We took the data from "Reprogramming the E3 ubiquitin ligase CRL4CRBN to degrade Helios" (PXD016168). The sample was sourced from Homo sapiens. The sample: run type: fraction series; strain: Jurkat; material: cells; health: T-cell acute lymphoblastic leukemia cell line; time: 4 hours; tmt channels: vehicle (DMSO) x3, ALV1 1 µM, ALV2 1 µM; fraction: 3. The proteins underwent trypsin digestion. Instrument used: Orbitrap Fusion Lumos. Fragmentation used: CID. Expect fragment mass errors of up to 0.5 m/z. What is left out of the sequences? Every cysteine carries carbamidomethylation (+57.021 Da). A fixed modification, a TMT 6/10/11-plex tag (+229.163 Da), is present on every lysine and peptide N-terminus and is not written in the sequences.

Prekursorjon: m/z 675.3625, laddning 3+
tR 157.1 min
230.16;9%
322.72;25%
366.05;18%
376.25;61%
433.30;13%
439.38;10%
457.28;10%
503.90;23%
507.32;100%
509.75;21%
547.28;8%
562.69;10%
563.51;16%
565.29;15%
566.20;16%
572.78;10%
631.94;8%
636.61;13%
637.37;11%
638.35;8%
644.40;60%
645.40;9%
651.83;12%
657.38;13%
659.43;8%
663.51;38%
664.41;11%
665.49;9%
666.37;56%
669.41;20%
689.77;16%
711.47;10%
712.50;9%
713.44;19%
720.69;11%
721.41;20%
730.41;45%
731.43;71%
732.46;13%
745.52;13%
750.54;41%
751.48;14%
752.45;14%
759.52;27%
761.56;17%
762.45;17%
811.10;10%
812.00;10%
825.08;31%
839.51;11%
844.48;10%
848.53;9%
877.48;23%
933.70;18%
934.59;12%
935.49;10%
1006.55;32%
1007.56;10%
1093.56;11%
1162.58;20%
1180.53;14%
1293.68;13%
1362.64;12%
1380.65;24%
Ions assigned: 376.25 (y1 +K) | 507.32 (y2 +M) | 644.40 (y3 +H) | 322.72 (y3²⁺) | 731.43 (y4 +S) | 844.48 (y5 +L) | 509.75 (y7²⁺ +SS) | 848.53 (y12²⁺) | 457.28 (b2 +VQ) | 730.41 (b4 +SW) | 877.48 (b5 +F) | 1006.55 (b6 +E) | 503.90 (b6²⁺) | 1093.56 (b7 +S) | 547.28 (b7²⁺) | 1180.53 (b8 +S) | 1293.68 (b9 +L) | 1380.65 (b10 +S) | 759.52 (b11²⁺ +H) | 825.08 (b12²⁺ +M) | 1162.58 (b8-H2O) | 1362.64 (b10-H2O) | 750.54 (b11-H2O²⁺) | 439.38 (b2-H2O or b5²⁺) | 713.44 (y4-H2O or b4-NH3) | 669.41 (p-H2O³⁺) | 645.40 (y3 13C) | 732.46 (y4 13C) | 1007.56 (b6 13C)
Potential peptides:
#1 VQSWFESSLSHMK [0.99]
Modified residues: only the fixed ones | Formula: C86[13C]8H144N20[15N]2O25S | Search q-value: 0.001 | Source protein: Retinoic acid-induced protein 1 (RAI1, Q7Z5J4)